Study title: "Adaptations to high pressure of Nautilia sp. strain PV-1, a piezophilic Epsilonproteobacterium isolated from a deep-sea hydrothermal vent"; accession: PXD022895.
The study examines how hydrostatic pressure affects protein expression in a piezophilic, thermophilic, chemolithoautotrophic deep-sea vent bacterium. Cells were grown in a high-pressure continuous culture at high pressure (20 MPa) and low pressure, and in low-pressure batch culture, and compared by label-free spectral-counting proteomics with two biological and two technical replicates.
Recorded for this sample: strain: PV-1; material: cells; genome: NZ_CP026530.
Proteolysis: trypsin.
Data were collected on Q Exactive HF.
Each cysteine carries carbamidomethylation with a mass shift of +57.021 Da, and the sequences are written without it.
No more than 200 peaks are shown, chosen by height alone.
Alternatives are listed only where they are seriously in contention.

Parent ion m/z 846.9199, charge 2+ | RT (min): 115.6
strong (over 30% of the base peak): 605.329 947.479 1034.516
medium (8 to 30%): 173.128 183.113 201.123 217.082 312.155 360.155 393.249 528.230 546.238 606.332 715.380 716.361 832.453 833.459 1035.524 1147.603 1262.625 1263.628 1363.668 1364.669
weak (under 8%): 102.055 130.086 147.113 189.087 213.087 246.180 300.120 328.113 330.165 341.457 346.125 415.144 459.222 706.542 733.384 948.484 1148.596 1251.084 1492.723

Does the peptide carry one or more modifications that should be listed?
No modification to report.

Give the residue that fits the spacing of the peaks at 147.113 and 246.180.
The spacing of 99.067 matches valine (V), whose residue mass is 99.068.

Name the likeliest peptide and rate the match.
LSETDLSDVQPDFVK (confidence 99%)

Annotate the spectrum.
102.055 E immonium, 130.086 y1-NH3, 147.113 y1, 173.128 a2, 183.113 b2-H2O, 189.087 int SE-CO, 201.123 b2, 213.087 int PD, 217.082 int SE, 246.180 y2, 312.155 b3-H2O, 328.113 int ETD-H2O, 330.165 b3, 346.125 int ETD, 360.155 int PDF, 393.249 y3, 459.222 int PDFV, 528.230 b5-H2O, 546.238 b5, 605.329 y5, 606.332 y5+i, 715.380 y6-H2O, 716.361 y6-NH3, 733.384 y6, 832.453 y7, 833.459 y7+i, 947.479 y8, 948.484 y8+i, 1034.516 y9, 1035.524 y9+i, 1147.603 y10, 1262.625 y11, 1263.628 y11+i, 1363.668 y12, 1364.669 y12+i, 1492.723 y13

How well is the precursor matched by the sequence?
Taking 846.9200 as the calculated m/z, the error equals -0.1 ppm.

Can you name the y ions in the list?
y1, y2, y3, y5, y6, y7, y8, y9, y10, y11, y12 and y13.

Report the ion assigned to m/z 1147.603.
The peak at m/z 1147.603 is assigned to y10, which represents the last 10 residues (LSDVQPDFVK), charge 1+.

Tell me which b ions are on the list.
b2, b3 and b5.